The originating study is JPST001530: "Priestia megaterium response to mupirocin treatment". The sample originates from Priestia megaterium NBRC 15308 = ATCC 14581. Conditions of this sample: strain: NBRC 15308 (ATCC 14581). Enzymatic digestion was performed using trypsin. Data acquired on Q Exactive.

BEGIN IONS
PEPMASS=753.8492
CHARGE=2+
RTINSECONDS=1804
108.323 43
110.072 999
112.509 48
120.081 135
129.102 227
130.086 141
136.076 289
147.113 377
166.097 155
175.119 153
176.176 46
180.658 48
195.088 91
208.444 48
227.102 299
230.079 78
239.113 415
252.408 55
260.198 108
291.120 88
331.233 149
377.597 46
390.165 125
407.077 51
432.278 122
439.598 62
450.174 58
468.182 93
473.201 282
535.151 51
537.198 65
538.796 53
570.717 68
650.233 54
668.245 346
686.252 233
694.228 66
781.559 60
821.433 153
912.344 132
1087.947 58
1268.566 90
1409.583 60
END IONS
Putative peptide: HTNDSMPEYTALK
Estimated probability: 0.99
Matched intensity: 70% | Backbone bonds with an ion: 8 of 12 | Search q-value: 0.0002 | From protein: UDP-N-acetyl-D-mannosamine dehydrogenase (wecC, A0A0B6ASU1) | Position in protein: 282-294 | Measured neutral mass: 1505.684 Da | Order not shown by the fragments: H1-T2, N3-D4, S5-M6, P7-E8
What each peak is: 147.11 -> y1; 260.20 -> y2; 331.23 -> y3; 432.28 -> y4; 821.43 -> y7; 1268.57 -> y11; 239.11 -> b2; 468.18 -> b4; 686.25 -> b6; 912.34 -> b8; 129.10 -> y1-H2O; 130.09 -> y1-NH3; 450.17 -> b4-H2O; 537.20 -> b5-H2O; 668.25 -> b6-H2O; 227.10 -> PE internal; 390.17 -> PEY internal; 110.07 -> imm H; 136.08 -> imm Y